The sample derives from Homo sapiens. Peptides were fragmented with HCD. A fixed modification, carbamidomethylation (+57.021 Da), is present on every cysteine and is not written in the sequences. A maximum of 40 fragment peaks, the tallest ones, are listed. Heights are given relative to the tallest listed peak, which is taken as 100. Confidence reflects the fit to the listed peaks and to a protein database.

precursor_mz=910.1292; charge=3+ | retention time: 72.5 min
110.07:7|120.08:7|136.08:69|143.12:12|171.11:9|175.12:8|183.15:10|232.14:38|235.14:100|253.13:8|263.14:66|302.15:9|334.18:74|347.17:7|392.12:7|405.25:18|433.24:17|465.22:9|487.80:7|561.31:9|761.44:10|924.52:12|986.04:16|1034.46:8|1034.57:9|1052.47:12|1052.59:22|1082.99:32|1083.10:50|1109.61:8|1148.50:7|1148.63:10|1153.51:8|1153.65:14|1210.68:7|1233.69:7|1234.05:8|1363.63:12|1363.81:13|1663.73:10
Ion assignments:
232.14,y2 +RG
263.14,b2 +YV
334.18,b3 +A
433.24,b4 +V
235.14,a2
405.25,a4
143.12,internal VA-CO
171.11,internal VA
302.15,internal AVM
110.07,immonium H
136.08,immonium Y
Candidate: YVAVMPPHIGDQPLTGAYTVTLDGRG
Est. probability: 60%
Not ruled out: nothing close
Observed mass: 2727.366 Da